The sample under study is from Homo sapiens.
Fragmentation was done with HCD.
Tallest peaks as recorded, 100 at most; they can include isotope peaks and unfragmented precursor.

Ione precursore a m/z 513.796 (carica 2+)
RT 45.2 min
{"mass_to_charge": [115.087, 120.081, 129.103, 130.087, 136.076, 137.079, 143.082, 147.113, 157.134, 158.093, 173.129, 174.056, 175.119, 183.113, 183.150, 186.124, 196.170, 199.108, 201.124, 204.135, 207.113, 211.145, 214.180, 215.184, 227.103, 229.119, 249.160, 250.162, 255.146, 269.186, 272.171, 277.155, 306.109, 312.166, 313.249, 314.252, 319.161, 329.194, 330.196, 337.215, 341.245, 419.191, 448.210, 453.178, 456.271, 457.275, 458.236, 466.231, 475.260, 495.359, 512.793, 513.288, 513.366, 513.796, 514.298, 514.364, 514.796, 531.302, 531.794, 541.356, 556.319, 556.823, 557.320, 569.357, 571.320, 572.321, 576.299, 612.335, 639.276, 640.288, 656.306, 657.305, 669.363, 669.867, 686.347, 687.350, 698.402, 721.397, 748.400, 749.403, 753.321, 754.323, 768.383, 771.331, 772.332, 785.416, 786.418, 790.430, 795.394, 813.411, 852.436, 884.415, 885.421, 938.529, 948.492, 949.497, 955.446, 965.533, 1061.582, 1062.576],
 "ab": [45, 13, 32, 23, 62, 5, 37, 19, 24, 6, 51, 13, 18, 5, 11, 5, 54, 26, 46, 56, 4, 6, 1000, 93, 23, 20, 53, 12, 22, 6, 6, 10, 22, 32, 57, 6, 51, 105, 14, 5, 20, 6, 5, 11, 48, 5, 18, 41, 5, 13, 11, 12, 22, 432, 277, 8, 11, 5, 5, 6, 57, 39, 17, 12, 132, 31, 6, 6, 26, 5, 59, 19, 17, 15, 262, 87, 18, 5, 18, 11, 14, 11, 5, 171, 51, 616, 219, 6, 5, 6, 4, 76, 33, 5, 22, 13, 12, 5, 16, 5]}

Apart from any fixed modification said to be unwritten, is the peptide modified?
Yes, as follows: deamidation on Q6.

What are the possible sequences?
KLVDLQ(+0.98)GPR - probable, 90%

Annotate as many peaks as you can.
mz,ion
158.09,y1-NH3
175.12,y1
255.15,y2-NH3
272.17,y2
312.17,y3-NH3
329.19,y3
330.20,y3 M+1
458.24,y4
571.32,y5
572.32,y5 M+1
686.35,y6
687.35,y6 M+1
698.40,b6
768.38,y7-NH3
785.42,y7
786.42,y7 M+1